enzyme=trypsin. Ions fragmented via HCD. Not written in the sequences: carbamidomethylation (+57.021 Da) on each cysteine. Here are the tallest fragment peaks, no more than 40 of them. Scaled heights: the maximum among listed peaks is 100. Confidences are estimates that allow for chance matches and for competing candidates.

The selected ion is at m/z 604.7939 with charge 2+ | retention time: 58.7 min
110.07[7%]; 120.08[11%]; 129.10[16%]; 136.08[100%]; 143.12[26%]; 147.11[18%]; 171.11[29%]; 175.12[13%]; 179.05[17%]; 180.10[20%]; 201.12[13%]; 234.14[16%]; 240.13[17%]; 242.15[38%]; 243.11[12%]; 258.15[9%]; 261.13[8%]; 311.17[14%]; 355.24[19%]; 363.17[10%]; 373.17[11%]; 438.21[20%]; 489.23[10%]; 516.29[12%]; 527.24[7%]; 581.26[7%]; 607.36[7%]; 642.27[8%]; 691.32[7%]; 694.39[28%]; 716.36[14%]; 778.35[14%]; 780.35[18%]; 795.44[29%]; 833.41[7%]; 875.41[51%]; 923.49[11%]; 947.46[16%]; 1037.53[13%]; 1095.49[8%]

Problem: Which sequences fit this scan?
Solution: LGYPSNIDDSK
Confidence: 99%

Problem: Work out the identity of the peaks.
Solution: 129.10 is y1-H2O; 136.08 is imm Y; 143.12 is a2; 147.11 is y1; 171.11 is b2; 234.14 is y2; 438.21 is y8++; 527.24 is int PSNID; 642.27 is int PSNIDD; 691.32 is y6; 778.35 is y7; 875.41 is y8; 1095.49 is y10

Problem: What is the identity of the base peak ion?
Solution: Ion: imm Y. m/z: 136.08. Corresponds to the immonium ion of tyrosine.